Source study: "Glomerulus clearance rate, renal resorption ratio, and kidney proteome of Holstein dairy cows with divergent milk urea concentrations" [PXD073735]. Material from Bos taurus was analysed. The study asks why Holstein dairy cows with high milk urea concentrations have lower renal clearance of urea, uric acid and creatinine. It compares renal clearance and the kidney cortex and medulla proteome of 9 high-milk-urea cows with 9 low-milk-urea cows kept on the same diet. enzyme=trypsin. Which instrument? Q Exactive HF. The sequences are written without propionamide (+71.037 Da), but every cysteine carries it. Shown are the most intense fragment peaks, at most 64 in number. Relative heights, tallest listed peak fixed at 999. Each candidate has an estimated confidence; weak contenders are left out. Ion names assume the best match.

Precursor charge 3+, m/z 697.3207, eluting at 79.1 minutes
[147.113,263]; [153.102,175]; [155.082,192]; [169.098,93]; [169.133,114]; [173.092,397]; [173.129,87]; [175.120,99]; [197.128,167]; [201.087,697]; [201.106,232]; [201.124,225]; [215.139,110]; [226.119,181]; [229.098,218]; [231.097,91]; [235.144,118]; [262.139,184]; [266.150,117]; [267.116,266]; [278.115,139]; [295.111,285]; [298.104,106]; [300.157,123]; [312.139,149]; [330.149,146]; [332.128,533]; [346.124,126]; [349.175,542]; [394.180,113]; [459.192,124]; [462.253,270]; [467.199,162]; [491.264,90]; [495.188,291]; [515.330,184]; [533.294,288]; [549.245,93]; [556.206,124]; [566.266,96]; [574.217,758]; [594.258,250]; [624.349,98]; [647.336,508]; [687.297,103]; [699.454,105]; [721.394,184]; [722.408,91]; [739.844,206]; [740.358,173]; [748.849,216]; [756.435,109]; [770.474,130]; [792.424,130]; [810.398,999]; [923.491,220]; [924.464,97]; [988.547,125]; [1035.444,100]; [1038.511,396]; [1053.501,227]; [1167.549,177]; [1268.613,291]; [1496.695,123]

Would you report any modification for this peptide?
None.

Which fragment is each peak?
147.113 -> y1+ +K, 262.139 -> y2+ +D, 349.175 -> y3+ +S, 462.253 -> y4+ +I, 533.294 -> y5+ +A, 647.336 -> y6+ +N, 810.398 -> y7+ +Y, 923.491 -> y8+ +I, 1038.511 -> y9+ +D, 1167.549 -> y10+ +E, 1268.613 -> y11+ +T, 1496.695 -> y13+ +PM, 748.849 -> y13++, 201.087 -> b2+ +AE, 332.128 -> b3+ +M, 495.188 -> b4+ +Y, 594.258 -> b5+ +V, 739.844 -> y13-H2O++, 173.092 -> a2+, 467.199 -> a4+, 566.266 -> a5+, 169.133 -> int(VP-CO), 173.129 -> int(IS-CO), 197.128 -> int(VP), 201.124 -> int(IS), 231.097 -> int(TE), 267.116 -> int(MY-CO), 278.115 -> int(YN), 295.111 -> int(MY), 312.139 -> int(PMT-H2O), 330.149 -> int(PMT), 346.124 -> int(TED), 394.180 -> int(MYV), 459.192 -> int(PMTE), 574.217 -> int(PMTED), 687.297 -> int(PMTEDI)

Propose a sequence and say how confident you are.
AEMYVPMTEDIYNAISDK, probability 99%